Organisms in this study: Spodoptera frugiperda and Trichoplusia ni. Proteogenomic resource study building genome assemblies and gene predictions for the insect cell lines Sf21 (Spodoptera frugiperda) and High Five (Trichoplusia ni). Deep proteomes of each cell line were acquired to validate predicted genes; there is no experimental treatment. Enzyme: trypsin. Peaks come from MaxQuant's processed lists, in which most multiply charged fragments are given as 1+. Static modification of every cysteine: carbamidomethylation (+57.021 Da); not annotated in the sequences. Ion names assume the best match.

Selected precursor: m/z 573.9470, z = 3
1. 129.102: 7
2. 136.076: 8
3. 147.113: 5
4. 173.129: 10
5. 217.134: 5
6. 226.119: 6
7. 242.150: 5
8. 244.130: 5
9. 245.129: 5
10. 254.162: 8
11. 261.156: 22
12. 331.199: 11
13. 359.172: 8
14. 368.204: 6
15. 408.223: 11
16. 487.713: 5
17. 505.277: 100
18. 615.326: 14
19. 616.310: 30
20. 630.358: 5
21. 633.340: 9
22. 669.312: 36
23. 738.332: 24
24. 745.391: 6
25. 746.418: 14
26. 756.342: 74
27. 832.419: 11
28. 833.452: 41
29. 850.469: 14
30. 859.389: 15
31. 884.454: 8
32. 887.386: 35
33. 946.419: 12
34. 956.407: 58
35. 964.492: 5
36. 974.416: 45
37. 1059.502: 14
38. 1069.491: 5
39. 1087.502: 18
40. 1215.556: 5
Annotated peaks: 129.102 y1-H2O; 147.113 y1; 217.134 internal-PF-CO; 226.119 internal-QP; 242.150 internal-LQ; 244.130 y2-NH3; 245.129 internal-PF; 254.162 b2; 261.156 y2; 359.172 internal-PFN; 368.204 b3; 408.223 y3; 487.713 b8²⁺; 505.277 y4; 616.310 y5-NH3; 633.340 y5; 669.312 b5; 738.332 b6-H2O; 746.418 y6; 756.342 b6; 833.452 y7; 859.389 a7; 887.386 b7; 946.419 a8; 956.407 b8-H2O; 964.492 y8; 974.416 b8; 1059.502 a9; 1069.491 b9-H2O; 1087.502 b9; 1215.556 b10
Proposed peptide: RPNWDSMSLQPFNK
Probability: 0.99
PTMs: none
Chemical formula: C76H114N22O22S
Monoisotopic mass: 1718.8199 Da
Explained intensity: 88%
Backbone bonds with an ion: 11 of 13
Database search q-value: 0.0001
Measured neutral mass: 1718.819 Da
Residues whose order the peaks leave open: R1-P2, W4-D5